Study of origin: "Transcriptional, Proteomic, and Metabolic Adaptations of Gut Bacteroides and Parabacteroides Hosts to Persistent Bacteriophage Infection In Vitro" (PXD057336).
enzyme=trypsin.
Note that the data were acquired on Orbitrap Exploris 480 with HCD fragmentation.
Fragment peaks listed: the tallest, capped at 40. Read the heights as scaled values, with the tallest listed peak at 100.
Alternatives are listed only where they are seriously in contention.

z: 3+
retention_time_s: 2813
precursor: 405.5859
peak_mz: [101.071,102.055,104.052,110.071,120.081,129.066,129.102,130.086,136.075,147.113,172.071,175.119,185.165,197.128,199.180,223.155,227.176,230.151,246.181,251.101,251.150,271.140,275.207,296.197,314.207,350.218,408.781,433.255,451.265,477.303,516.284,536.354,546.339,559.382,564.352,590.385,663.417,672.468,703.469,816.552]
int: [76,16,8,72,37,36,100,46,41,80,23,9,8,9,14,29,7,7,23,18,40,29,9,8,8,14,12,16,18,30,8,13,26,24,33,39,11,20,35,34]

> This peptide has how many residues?
Peptide length = 12 residues.

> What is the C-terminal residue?
Lysine, K.

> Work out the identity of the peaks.
y1 +K 147.113 | y2 +K 275.207 | y4 +TT 477.303 | y5 +I 590.385 | y6 +I 703.469 | y7 +I 816.552 | y7^2 408.781 | b2 +GA 129.066 | y1-H2O 129.102 | y1-NH3 130.086 | y4-H2O^2 230.151 | a2 101.071 | NGV internal 271.140

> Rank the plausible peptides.
GANGVIIITTKK (very likely) or GANGVILITTKK (long shot)
The I/L forms fit the peaks equally well.
Another precursor seems to contribute: HLVTIVK (2+), giving y2 246.181 | b2 251.150 | b3 350.218 | b4 451.265 | y5 559.382 | b5 564.352 | b6 663.417 | y6 672.468